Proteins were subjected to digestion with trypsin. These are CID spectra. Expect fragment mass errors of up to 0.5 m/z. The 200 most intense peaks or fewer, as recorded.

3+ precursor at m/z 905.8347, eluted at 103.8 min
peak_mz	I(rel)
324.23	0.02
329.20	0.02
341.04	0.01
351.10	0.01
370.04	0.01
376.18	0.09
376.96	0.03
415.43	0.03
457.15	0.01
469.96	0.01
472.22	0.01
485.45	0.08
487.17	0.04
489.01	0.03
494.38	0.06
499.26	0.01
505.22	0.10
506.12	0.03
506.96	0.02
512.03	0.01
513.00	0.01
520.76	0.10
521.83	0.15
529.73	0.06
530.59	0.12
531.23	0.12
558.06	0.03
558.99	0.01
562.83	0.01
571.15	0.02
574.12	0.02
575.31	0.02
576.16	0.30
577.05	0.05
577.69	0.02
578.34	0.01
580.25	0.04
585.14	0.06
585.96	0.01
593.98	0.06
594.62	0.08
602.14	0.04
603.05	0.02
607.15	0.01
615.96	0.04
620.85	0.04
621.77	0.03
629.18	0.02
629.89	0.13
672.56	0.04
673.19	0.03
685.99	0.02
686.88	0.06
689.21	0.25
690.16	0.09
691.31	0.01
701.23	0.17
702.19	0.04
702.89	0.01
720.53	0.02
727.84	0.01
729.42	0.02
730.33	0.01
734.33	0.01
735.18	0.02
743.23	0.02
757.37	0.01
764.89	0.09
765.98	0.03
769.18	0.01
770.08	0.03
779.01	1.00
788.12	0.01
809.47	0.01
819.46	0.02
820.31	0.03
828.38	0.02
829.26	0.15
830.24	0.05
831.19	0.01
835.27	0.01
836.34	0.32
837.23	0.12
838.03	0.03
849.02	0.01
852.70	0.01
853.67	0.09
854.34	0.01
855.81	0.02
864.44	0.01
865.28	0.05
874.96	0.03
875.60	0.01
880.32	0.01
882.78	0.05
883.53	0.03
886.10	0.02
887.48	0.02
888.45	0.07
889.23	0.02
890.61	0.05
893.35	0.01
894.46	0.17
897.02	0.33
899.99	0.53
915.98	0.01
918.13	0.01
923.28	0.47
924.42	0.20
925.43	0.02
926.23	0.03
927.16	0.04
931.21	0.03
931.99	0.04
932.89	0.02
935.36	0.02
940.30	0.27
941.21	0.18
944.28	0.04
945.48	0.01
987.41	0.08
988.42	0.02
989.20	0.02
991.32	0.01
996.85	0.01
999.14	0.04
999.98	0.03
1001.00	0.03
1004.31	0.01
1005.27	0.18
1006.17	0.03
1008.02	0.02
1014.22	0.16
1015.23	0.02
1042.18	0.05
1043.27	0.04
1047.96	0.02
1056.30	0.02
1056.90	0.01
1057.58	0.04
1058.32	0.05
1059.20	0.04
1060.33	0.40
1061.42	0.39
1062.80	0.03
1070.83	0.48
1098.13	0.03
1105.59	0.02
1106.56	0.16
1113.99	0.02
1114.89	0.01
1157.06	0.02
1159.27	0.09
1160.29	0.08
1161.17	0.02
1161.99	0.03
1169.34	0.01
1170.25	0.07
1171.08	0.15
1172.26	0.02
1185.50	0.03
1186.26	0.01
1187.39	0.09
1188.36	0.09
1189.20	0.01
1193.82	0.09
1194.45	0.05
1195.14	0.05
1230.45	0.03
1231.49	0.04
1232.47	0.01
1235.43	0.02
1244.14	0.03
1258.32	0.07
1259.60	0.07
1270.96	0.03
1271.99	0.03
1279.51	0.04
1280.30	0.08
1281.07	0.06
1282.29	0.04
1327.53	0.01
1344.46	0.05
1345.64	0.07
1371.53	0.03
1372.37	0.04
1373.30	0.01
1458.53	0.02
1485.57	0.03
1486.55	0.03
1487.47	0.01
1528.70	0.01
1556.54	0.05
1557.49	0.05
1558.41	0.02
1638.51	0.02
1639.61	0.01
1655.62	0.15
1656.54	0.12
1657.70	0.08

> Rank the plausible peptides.
[+229.1629]-VC[+57.0215]LVQGTAEALNAVHSFIAEK[+229.1629]
Conf.: 99%

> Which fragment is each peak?
y1 at 376.18, b2 at 489.01, y2 at 505.22, y2 iso1 at 506.12, y7²⁺ at 530.59, y3 at 576.16, y3 iso1 at 577.05, b3 at 602.14, b10²⁺ or y16³⁺ at 629.89, y4 at 689.21, y4 iso1 at 690.16, b4 at 701.23, b4 iso1 at 702.19, y12²⁺ at 764.89, b13²⁺ at 779.01, b5 or y13²⁺ at 829.26, y5 at 836.34, y5 iso1 at 837.23, b15²⁺ at 897.02, p-H2O³⁺ at 899.99, y6 at 923.28, y6 iso1 at 924.42, b16²⁺ at 940.30, b7 at 987.41, b7 iso1 at 988.42, y17²⁺ at 1008.02, b17²⁺ at 1014.22, b8 at 1058.32, b8 iso1 at 1059.20, y7 at 1060.33, b18²⁺ at 1070.83, b9 at 1187.39, y20²⁺ at 1193.82, y10 at 1344.46, b11 at 1371.53, b12 at 1485.57, b13 at 1556.54, b13 iso1 at 1557.49, b14 at 1655.62, b14 iso1 at 1656.54

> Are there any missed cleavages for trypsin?
Count: 0.

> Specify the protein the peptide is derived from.
RNA-binding protein Nova-2 (Nova2, A0A1W2P872), residues 82 to 102.

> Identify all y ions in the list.
y1, y2, y3, y4, y5, y6, y7, y10, y12, y17 and y20.